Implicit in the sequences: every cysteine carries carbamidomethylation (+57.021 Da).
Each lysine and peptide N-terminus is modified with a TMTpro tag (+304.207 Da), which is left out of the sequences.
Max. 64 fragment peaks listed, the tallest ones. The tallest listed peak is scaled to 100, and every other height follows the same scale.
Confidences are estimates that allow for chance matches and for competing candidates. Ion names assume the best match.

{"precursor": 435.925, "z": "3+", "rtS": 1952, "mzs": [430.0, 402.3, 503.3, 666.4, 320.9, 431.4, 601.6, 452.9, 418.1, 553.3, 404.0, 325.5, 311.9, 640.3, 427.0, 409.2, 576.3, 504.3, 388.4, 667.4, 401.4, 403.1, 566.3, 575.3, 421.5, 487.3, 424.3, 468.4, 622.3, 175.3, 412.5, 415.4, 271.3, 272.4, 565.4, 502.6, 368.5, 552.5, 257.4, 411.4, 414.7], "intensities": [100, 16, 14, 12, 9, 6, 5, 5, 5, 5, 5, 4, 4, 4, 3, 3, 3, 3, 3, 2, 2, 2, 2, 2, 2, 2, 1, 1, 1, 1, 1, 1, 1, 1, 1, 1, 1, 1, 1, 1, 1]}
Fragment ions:
503.3,y4
640.3,y5 +H
320.9,y5^2
553.3,b2 +TF
666.4,b3 +L
452.9,b5^2 +HT
402.3,y3 or b4^2
430.0,parent-H2O^3
504.3,y4 isotope
667.4,b3 isotope
Hits: {"TFLHTVQR": "confident"}
Formula: C53[13C]7H97N15[15N]2O15
Intensity explained: 71%
Protein match: Inner centromere protein (INCENP, Q9NQS7)
Protein positions: 494-501
Organism: Homo sapiens
Neutral mass: 1304.753 Da
Stretches of unproven order: T1-F2, V6-R8

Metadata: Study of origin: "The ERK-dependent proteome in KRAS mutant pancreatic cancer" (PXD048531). Sample: Homo sapiens. Enzyme: trypsin. Tandem mass spectra were obtained on Orbitrap Fusion Lumos by means of CID fragmentation. Fragment masses are of low resolution, good to about 0.5 m/z.